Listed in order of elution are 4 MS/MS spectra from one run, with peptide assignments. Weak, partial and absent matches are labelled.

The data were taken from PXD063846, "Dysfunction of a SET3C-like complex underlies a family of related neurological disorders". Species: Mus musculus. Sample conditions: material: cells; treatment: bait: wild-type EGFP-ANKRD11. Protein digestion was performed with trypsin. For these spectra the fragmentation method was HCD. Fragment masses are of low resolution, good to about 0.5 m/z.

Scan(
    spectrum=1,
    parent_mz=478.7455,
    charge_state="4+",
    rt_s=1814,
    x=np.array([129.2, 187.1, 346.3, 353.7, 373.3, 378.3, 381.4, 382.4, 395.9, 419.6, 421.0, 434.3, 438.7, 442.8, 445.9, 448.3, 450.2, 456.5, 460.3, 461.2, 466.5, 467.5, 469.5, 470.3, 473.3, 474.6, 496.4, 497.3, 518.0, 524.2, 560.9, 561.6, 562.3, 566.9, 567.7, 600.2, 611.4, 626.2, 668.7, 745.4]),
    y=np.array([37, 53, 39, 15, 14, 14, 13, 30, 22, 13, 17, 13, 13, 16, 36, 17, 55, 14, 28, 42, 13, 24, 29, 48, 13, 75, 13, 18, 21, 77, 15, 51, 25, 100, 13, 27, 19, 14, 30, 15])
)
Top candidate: DVKPHNVMIDHEH[Carbamidomethyl]RK
How sure: 60%
Alternative assignments: DVKPHNVMIDH[Carbamidomethyl]EHRK [5%]; something unlisted [35%]
Too few site-determining ions to place the modification firmly.
Peak assignments under the best match: y1-H2O 129.2, a2 187.1, b6²⁺ 346.3, y5²⁺ 382.4, b7²⁺ 395.9, y10³⁺ 445.9, b8²⁺ 461.2, prec-H2O⁴⁺ 474.6, y7²⁺ 496.4, y3 497.3, b9²⁺ 518.0, y12³⁺ 524.2, y8²⁺ 561.6, y9²⁺ 611.4, y4 626.2, y10²⁺ 668.7, y5-H2O 745.4

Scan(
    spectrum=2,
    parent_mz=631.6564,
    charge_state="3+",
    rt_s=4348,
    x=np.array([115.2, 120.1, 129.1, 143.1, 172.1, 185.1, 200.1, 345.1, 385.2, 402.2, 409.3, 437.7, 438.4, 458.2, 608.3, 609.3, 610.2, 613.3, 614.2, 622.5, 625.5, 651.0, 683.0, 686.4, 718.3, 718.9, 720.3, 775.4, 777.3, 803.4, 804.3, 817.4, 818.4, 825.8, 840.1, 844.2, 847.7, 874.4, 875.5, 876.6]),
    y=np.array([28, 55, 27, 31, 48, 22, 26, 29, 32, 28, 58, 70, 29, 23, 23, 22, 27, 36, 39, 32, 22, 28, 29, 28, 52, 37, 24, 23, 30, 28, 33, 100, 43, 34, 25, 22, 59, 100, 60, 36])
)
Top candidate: AASDIAM[Oxidation]TELPPTH[Carbamidomethyl]PIR
How sure: 55%
Alternative assignments: AASDIAM[Oxidation]TE[Carbamidomethyl]LPPTHPIR [10%]; something unlisted [35%]
Too few site-determining ions to place the modification firmly.
Peak assignments under the best match: b2 143.1, b4 345.1, y3 385.2, y7²⁺ 437.7, b5 458.2, y16³⁺ 608.3, y11²⁺ 683.0, y12²⁺ 718.3, b8 or y6 777.3, b15²⁺ 803.4, y7 874.4, y7 isotope 875.5

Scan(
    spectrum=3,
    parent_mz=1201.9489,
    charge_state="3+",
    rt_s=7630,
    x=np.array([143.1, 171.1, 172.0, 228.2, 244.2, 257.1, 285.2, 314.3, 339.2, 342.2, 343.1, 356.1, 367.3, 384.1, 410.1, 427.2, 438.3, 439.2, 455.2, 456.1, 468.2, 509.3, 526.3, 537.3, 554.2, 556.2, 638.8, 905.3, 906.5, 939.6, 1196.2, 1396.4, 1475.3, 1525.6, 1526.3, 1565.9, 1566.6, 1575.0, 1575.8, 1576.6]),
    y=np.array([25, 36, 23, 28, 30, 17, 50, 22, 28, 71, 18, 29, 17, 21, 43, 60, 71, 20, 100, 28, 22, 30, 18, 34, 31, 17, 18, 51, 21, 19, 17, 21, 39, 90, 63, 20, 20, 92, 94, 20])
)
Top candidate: AVGNIVTGTDEQTQVVLNC[Carbamidomethyl]DVLSHFPNLLSHPK via the M+1 peak
How sure: 85%
Alternative assignments: something unlisted [15%]
Modified residues: carbamidomethylation on C19
Intensity explained: 58%
Organism: Mus musculus
Residues whose order the peaks leave open: A1-V2, T7-L17, N18-L22, S23-F25, P26-L29, S30-H31, P32-K33
Peak assignments: a2 143.1, b2 171.1, b3 228.2, y2 244.2, a4 314.3, b4 342.2, b5-NH3 438.3, b5-NH3 isotope 439.2, b5 455.2, b5 isotope 456.1, y4 468.2, a6 526.3, b6-NH3 537.3, b6 554.2, y11²⁺ 638.8, y8 905.3, y8 isotope 906.5, y16²⁺ 939.6, y27²⁺ 1525.6, y28-H2O²⁺ 1565.9, y28²⁺ 1575.0

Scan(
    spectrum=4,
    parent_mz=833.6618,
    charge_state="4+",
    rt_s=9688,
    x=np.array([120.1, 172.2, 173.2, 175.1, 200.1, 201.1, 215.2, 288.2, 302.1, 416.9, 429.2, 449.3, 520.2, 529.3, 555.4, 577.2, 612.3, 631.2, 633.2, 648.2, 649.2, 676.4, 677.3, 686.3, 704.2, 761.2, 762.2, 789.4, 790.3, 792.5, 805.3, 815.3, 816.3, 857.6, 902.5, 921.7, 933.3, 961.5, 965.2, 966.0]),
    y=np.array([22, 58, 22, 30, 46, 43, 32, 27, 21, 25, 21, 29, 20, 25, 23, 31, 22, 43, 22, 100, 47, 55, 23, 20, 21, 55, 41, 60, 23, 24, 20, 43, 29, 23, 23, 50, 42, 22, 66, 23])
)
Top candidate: [Carbamidomethyl]-AAFDDAIAELDTLSEESYKDSTLIM[Oxidation]QLLR
How sure: 65%
Alternative assignments: something unlisted [35%]
Peak assignments: F immonium 120.1, a2 172.2, y1 175.1, b2 200.1, y2 288.2, b8²⁺ 416.9, y4 529.3, b5 577.2, b6 648.2, b6 isotope 649.2, y5 676.4, y5 isotope 677.3, b7 761.2, y6 789.4, y6 isotope 790.3, y13²⁺ 792.5, y7 902.5, y15²⁺ 921.7, b9 961.5, y16²⁺ 965.2